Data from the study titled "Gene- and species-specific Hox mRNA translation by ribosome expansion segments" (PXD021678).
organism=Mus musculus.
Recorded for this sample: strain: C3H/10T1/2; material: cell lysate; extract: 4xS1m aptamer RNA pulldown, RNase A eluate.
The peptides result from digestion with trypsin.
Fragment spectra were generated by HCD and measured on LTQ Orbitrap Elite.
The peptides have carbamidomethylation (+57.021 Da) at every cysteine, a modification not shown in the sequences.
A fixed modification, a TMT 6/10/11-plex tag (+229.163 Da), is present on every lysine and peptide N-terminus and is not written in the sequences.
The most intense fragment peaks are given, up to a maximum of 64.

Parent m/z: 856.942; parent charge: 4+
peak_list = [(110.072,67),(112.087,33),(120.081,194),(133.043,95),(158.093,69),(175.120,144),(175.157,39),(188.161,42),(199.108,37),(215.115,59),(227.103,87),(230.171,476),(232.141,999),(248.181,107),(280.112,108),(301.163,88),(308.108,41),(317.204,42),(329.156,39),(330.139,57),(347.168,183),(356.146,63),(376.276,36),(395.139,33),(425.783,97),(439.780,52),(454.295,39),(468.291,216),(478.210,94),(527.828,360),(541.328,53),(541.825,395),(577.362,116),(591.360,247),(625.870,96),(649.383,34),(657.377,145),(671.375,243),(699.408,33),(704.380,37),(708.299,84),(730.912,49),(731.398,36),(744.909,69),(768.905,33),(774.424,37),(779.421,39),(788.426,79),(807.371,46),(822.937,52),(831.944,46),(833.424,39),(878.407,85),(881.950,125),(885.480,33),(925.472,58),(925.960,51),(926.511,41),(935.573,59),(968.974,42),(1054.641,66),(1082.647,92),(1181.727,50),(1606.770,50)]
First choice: SKGFGFVCFSSPEEATKAVTEMN[+0.9840]GR, probability 0.99
Elemental formula: C142[13C]12H241N34[15N]3O46S2 | Monoisotopic mass: 3423.7411 Da | Cleavages seen: 19 of 24 | Observed mass: 3423.739 Da
Assignments:
ion	m/z
y1	175.120
y2	232.141
y3	347.168
y4	478.210
y6	708.299
y7	807.371
y8	878.407
y11++	704.380
y12++	768.905
y13++	833.424
y14++	881.950
y15++	925.472
y16++	968.974
b1	317.204
b4++	439.780
b5	935.573
b5++	468.291
b6	1082.647
b6++	541.825
b7++	591.360
b8++	671.375
b9++	744.909
b10++	788.426
b11++	831.944
y1-NH3	158.093
y2-NH3	215.115
y3-H2O	329.156
y3-NH3	330.139
b10-H2O++	779.421
b11-H2O++	822.937
int PE-CO	199.108
int PE	227.103
int CF-CO	280.112
int CF	308.108
int PEE	356.146
int CFS	395.139
immonium R-NH3	112.087
immonium F	120.081
immonium C(cam)	133.043
intact tag	230.171